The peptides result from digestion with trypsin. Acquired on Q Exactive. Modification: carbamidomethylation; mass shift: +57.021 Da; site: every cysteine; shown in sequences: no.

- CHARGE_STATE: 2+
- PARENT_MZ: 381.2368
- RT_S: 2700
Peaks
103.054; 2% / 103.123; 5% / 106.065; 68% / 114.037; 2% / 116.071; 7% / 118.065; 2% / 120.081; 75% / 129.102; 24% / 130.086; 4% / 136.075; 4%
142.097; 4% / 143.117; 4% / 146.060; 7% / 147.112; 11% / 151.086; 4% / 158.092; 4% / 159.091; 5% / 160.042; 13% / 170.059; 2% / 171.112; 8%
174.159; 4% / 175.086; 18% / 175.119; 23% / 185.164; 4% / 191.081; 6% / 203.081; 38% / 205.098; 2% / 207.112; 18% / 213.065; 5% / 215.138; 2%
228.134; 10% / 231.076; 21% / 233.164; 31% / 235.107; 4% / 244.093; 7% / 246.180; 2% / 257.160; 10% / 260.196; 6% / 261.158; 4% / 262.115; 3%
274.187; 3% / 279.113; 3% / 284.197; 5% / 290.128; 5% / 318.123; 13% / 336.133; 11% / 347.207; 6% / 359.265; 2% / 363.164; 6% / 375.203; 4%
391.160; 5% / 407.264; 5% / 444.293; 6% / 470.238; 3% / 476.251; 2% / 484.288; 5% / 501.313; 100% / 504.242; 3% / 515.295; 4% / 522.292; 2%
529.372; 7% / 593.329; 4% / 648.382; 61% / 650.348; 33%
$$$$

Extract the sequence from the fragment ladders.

Neutral precursor mass: 760.459 Da, from m/z 381.2368 at charge 2+.

y series read C-terminus first; origin at water plus a proton (19.018):
y1 175.119: +156.101 = R
y2 274.187: +99.068 = V
y4 444.293: +170.106 = a mass that would fit A + V, or G + L/I
y5 501.313: +57.020 = G
y6 648.382: +147.069 = F
Step from the final y ion to the whole peptide (MH+): 113.08 = L/I

These steps get as far as LFG<gap 170.106>VR, leaving the gaps open. I and L are not distinguished.

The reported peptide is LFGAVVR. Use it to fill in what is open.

- AV: calculated 170.106, observed 170.106
Total: 760.460 Da calculated, 760.459 Da from the precursor.

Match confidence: probable, 95%
Explained peaks:
mz,ion
120.081,Imm-F
143.117,int. AV-CO
158.092,y1-NH3
171.112,int. AV
175.119,y1
205.098,int. FG
228.134,int. GAV
233.164,a2
257.160,y2-NH3
261.158,b2
274.187,y2
375.203,int. FGAV
444.293,y4
484.288,y5-NH3
501.313,y5
648.382,y6